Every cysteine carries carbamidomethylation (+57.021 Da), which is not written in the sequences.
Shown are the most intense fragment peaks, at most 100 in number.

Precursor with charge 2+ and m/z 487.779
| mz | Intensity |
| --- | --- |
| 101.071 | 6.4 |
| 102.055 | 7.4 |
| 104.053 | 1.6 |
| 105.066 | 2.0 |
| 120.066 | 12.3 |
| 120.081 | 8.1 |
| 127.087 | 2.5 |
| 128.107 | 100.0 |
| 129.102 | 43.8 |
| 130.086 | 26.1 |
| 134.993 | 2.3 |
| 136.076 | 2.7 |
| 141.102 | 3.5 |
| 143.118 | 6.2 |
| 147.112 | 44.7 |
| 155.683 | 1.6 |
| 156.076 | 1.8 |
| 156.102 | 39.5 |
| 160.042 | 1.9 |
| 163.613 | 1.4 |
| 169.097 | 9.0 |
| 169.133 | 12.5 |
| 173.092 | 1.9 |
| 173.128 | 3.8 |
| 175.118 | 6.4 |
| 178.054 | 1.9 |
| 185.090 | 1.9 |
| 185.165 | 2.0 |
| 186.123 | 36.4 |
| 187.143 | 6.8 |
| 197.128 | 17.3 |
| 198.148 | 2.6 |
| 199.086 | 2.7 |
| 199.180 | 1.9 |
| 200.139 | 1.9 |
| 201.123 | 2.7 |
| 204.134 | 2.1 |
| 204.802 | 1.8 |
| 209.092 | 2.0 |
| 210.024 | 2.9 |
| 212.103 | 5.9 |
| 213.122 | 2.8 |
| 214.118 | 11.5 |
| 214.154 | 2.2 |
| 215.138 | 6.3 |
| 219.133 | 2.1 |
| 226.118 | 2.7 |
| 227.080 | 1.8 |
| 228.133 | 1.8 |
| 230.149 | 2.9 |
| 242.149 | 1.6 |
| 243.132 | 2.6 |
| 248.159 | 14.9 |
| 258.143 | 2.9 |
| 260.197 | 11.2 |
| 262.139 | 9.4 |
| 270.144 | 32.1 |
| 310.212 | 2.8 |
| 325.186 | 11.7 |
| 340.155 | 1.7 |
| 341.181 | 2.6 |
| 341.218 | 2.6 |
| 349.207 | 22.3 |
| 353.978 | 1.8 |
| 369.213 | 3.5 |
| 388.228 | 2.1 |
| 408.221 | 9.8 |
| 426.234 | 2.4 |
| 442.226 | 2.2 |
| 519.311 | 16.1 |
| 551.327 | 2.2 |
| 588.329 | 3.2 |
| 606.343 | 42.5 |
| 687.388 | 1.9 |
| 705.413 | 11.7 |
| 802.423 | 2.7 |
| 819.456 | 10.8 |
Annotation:
a1	128.107
y1-H2O	129.102
y1-NH3	130.086
y1	147.112
b1	156.102
internal NV-CO	186.123
internal LT-CO	187.143
internal LT-H2O	197.128
internal NV	214.118
internal LT	215.138
y2-H2O	230.149
a2	242.149
y2	248.159
internal SGL	258.143
b2	270.144
a3	341.218
y3	349.207
b3	369.213
y5	519.311
y6-H2O	588.329
y6	606.343
y7	705.413
y8-NH3	802.423
y8	819.456
Candidate: [Acetyl]-INVSGLTTK
ID confidence: almost certain
Other candidates: nothing close
Modifications: acetylation on the N-terminus | Formula: C42H75N11O15 | Theoretical neutral mass: 973.5444 Da | Bonds covered: 7 of 8 | Source protein: Aspartate aminotransferase, cytoplasmic (GOT1, P17174) | Protein positions: 388-396 | Neutral mass: 973.543 Da

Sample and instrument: The sample was obtained from Homo sapiens. Sample conditions: run type: fraction series; material: post-mortem brain tissue; clinical group: dementia; fraction: ERLIC fraction 05. The proteins were cleaved with trypsin. Fragmentation used: HCD.